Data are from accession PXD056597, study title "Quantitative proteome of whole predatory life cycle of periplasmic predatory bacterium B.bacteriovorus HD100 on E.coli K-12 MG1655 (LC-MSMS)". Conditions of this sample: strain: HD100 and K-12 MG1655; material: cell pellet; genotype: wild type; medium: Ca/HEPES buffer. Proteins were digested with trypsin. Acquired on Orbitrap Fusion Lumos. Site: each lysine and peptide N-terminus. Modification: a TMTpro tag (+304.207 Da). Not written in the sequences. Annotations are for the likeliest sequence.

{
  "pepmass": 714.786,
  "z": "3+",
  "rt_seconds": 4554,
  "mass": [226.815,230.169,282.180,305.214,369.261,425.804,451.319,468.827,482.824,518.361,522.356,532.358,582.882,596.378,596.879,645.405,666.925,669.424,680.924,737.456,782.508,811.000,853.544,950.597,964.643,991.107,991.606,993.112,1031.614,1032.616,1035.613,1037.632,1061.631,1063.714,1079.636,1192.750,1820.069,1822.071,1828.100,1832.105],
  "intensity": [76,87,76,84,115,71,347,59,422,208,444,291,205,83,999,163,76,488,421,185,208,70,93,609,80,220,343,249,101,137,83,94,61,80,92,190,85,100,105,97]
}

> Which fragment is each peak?
451.319 y1 +K, 522.356 y2 +A, 669.424 y3 +F, 782.508 y4 +L, 853.544 y5 +A, 950.597 y6 +P, 1079.636 y7 +E, 369.261 b1++ +K, 425.804 b2++ +L, 964.643 b3 +N, 482.824 b3++, 1063.714 b4 +V, 532.358 b4++, 1192.750 b5 +E, 596.879 b5++, 645.405 b6++ +P, 680.924 b7++ +A, 811.000 b9++ +LF, 1061.631 y7-H2O, 282.180 int(PAL), 305.214 whole tag

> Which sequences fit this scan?
KLNVEPALFAK
Estimated probability: 0.99